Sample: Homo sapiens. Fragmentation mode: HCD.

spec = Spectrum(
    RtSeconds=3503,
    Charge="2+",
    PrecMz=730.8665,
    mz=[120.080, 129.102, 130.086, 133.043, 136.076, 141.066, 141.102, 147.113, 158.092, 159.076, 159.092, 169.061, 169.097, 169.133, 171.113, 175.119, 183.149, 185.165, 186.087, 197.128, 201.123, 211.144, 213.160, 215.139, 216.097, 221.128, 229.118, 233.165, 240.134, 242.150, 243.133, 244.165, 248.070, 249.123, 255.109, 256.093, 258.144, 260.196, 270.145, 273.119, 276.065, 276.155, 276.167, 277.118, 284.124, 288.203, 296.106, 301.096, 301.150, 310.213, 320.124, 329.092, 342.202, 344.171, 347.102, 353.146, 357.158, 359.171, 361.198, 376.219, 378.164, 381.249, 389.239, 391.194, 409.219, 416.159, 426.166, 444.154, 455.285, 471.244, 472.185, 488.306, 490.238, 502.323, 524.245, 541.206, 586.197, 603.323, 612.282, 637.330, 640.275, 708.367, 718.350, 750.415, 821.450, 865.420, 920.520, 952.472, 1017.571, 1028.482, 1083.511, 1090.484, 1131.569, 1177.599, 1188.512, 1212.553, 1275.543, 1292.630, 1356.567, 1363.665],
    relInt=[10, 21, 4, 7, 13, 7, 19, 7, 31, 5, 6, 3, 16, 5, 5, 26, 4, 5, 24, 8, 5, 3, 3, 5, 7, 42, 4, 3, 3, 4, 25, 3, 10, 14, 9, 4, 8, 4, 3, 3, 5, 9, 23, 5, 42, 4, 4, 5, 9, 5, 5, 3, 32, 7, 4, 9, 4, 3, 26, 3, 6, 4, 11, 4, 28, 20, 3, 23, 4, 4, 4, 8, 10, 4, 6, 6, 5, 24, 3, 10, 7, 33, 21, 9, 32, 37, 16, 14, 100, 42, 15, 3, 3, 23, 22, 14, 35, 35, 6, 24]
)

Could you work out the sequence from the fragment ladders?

The neutral mass is 1459.718 Da for the 2+ precursor at m/z 730.8665.

For the y series, read from the C-terminus and start from water plus a proton (19.018):
y1 175.119: +156.101 = R
y3 409.219: +234.100 = a mass that would fit A + Y, or F + S, or H + P
y4 524.245: +115.026 = D
y5 637.330: +113.085 = L/I
y6 708.367: +71.037 = A
y7 821.450: +113.083 = L/I
y8 920.520: +99.070 = V
y9 1017.571: +97.051 = P
y10 1177.599: +160.028 = C(+57.02)
y11 1292.630: +115.031 = D
y12 1363.665: +71.035 = A
Gap from the last y ion to MH+: 97.06 = P

Take a proton (1.007) as the start and read the b series from the N-terminus:
b2 169.097: +168.090 = a mass that would fit A + P
b3 284.124: +115.027 = D
b4 444.154: +160.030 = C(+57.02)
b5 541.206: +97.052 = P
b6 640.275: +99.069 = V

Together the steps give PADC(cam)PVLALD(234.100 Da)R, with each open stretch written as its mass. Leu and Ile weigh the same, so both are written L.

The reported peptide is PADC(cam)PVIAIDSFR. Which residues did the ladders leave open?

234.100 = SF (calculated 234.100)
The peptide's calculated mass is 1459.713 Da.

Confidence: secure, 99%
Ions assigned: y9 at 1017.571, b3 at 284.124, y11 at 1292.630, y6 at 708.367, y7 at 821.450, y1-NH3 at 158.092, y3 at 409.219, y1 at 175.119, y12 at 1363.665, y10 at 1177.599, b4 at 444.154, a4 at 416.159, a2 at 141.102, b2 at 169.097, y8 at 920.520, imm F at 120.080, y5 at 637.330, imm C(cam) at 133.043, b6 at 640.275, y4 at 524.245, b5 at 541.206, int(PVI) at 310.213, int(DC(cam)PV) at 472.185, int(ADC(cam)) at 347.102, int(PVIA) at 381.249, int(C(cam)PV) at 357.158, a6 at 612.282